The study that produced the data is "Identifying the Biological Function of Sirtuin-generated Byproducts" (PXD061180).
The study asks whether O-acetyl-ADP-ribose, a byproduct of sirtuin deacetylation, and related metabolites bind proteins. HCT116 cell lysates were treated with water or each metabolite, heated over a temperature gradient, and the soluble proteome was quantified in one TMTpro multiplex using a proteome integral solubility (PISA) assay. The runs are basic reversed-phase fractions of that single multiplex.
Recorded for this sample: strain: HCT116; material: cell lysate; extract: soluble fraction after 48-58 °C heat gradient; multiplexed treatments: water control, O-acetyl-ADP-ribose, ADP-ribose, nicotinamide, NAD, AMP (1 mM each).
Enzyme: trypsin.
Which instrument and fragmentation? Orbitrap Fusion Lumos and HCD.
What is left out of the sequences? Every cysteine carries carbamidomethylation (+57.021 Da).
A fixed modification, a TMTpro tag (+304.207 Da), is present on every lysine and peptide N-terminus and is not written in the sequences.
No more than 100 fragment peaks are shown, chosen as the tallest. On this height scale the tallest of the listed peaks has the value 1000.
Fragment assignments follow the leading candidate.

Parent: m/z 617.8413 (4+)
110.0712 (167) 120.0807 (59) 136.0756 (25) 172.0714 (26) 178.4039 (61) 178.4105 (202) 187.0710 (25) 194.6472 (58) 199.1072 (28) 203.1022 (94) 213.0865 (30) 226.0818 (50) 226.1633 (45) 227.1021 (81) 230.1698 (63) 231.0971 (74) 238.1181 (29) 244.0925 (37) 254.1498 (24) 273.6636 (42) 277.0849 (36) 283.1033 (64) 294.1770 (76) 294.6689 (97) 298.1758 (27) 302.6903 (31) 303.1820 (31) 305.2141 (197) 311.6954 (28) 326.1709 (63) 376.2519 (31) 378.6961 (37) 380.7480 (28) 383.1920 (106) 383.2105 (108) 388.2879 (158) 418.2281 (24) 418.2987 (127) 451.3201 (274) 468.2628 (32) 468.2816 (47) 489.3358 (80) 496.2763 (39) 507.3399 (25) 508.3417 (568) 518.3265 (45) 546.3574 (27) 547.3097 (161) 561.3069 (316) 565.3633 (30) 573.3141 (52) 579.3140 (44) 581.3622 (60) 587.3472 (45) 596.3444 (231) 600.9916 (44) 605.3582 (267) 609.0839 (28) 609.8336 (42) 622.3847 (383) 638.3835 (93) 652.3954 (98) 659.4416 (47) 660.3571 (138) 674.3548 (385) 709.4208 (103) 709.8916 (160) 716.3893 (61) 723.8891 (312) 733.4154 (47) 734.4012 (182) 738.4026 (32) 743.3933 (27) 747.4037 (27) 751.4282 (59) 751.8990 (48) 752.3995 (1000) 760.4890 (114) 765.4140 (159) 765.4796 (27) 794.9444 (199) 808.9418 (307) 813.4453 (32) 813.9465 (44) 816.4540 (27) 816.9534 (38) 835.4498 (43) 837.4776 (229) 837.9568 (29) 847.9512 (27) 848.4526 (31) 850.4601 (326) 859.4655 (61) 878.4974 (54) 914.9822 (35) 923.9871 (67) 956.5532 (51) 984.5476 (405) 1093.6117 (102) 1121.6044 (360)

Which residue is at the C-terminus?
Lysine, written K.

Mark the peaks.
451.3201 y1 +K, 226.1633 y1++, 508.3417 y2 +G, 622.3847 y3 +N, 311.6954 y3++, 751.4282 y4 +E, 418.2987 b1 +L, 581.3622 b2 +Y, 638.3835 b3 +G, 709.4208 b4 +A, 837.4776 b5 +Q, 984.5476 b6 +F, 1121.6044 b7 +H, 561.3069 b7++, 609.8336 b8++ +P, 674.3548 b9++ +E, 723.8891 b10++ +V, 752.3995 b11++ +G, 808.9418 b12++ +L, 859.4655 b13++ +T, 923.9871 b14++ +E, 605.3582 y3-NH3, 303.1820 y3-NH3++, 733.4154 y4-H2O, 734.4012 y4-NH3, 835.4498 y5-NH3, 418.2281 y5-NH3++, 743.3933 b11-H2O++, 850.4601 b13-H2O++, 914.9822 b14-H2O++, 956.5532 a6, 1093.6117 a7, 172.0714 internal NG, 199.1072 internal PE-CO, 203.1022 internal TE-CO, 213.0865 internal TE-H2O, 226.0818 internal EN-H2O, 227.1021 internal PE, 231.0971 internal TE, 244.0925 internal EN, 326.1709 internal PEV, 383.1920 internal PEVG, 496.2763 internal PEVGL, 110.0712 imm H, 120.0807 imm F, 136.0756 imm Y, 305.2141 intact tag

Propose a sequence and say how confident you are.
LYGAQFHPEVGLTENGK 99%

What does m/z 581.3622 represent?
What appears at m/z 581.3622 is b2, namely the first 2 residues (LY), charge 1+.